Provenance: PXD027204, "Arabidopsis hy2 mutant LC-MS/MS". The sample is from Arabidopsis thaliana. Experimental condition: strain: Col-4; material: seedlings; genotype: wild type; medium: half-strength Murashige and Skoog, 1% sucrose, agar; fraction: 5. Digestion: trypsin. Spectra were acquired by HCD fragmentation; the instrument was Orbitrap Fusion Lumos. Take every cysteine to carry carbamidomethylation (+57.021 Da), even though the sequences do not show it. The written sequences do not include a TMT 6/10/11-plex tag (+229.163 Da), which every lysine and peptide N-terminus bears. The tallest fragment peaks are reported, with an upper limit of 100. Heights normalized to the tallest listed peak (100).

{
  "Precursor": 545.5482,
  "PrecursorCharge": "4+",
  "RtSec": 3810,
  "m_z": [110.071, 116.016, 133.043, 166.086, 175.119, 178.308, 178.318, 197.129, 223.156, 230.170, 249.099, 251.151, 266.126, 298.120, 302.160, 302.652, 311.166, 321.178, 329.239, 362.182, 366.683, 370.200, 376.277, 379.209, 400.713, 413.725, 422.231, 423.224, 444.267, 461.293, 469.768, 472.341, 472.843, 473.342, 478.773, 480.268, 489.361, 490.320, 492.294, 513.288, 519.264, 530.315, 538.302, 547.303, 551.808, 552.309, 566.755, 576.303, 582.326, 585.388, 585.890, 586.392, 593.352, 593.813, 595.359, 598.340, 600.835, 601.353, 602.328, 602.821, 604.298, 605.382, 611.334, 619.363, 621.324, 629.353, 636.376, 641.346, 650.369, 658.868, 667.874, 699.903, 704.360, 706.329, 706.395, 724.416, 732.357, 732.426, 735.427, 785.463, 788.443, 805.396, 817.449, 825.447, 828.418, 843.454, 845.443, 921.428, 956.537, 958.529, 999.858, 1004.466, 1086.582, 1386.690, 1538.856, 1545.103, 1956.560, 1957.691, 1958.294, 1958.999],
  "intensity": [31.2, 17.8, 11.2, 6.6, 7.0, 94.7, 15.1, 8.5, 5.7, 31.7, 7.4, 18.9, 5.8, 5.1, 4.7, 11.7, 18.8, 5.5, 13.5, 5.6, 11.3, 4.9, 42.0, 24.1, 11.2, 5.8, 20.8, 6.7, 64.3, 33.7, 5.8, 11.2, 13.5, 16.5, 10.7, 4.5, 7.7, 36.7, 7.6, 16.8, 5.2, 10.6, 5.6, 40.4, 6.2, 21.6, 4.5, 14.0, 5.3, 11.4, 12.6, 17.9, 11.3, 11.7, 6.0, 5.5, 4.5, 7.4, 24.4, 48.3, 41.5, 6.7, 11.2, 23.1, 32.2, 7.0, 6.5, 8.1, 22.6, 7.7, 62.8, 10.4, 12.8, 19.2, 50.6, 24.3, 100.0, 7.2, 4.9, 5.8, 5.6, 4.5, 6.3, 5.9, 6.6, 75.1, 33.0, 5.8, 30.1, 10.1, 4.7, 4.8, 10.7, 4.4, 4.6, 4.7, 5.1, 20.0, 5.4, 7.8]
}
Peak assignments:
mz,ion
376.277,y1
490.320,y2
619.363,y3
706.395,y4
843.454,y5
422.231,y5^2+
956.537,y6
478.773,y6^2+
547.303,y7^2+
611.334,y8^2+
667.874,y9^2+
724.416,y10^2+
788.443,y11^2+
329.239,b1
444.267,b2
604.298,b3
732.357,b4
845.443,b5
958.529,b6
1086.582,b7
601.353,y3-H2O
825.447,y5-H2O
469.768,y6-H2O^2+
538.302,y7-H2O^2+
602.821,y8-NH3^2+
658.868,y9-H2O^2+
828.418,b5-NH3
576.303,a3
704.360,a4
817.449,a5
223.156,int. HL-CO
251.151,int. HL
266.126,int. QH
379.209,int. LQH
492.294,int. LLQH
110.071,immonium H
133.043,immonium C(cam)
230.170,cleaved tag
Top hit: VDCQLLQHLHSENK
Estimated confidence: 99%
Modified residues: only the fixed ones
Intensity explained: 57%
Bond coverage: 13 of 13
Order not shown by the fragments: none